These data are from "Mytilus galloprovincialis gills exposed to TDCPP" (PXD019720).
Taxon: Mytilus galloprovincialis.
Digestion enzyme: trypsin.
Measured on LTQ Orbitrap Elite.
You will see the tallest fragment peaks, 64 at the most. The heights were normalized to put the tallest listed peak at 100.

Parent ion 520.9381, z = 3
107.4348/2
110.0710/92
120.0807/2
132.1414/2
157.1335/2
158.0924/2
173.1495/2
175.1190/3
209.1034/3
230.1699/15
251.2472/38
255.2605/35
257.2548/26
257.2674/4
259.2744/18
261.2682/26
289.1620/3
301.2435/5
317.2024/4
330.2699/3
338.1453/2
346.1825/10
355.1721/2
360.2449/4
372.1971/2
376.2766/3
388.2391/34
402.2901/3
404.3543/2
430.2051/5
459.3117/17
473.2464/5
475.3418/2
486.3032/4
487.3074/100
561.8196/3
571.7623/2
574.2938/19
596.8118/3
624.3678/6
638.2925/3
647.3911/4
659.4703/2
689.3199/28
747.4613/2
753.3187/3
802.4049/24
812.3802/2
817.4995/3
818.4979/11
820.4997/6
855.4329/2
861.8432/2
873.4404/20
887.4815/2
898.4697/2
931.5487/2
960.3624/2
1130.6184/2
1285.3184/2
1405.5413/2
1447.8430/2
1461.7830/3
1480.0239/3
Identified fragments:
* 175.1190 = y1+ +R
* 289.1620 = y3+ +GG
* 638.2925 = y6+ +TTM(ox)
* 753.3187 = y7+ +D
* 317.2024 = b1+ +(tmt)-S
* 388.2391 = b2+ +A
* 487.3074 = b3+ +V
* 624.3678 = b4+ +H
* 158.0924 = y1-NH3+
* 372.1971 = y4-CH4SO+
* 473.2464 = y5-CH4SO+
* 574.2938 = y6-CH4SO+
* 689.3199 = y7-CH4SO+
* 802.4049 = y8-CH4SO+
* 873.4404 = y9-CH4SO+
* 360.2449 = a2+
* 459.3117 = a3+
* 209.1034 = int HA
* 110.0710 = imm. H
* 230.1699 = whole tag
Best hit: (tmt)-SAVHALDTTM(ox)GGR
Assignment confidence: 99%
Other possibilities: none
Monoisotopic mass: 1559.7929 Da
Precursor mass error: -0.3 ppm
Backbone bonds with an ion: 8 of 12
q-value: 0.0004
Residues the ladder does not order: A5-L6, T8-M10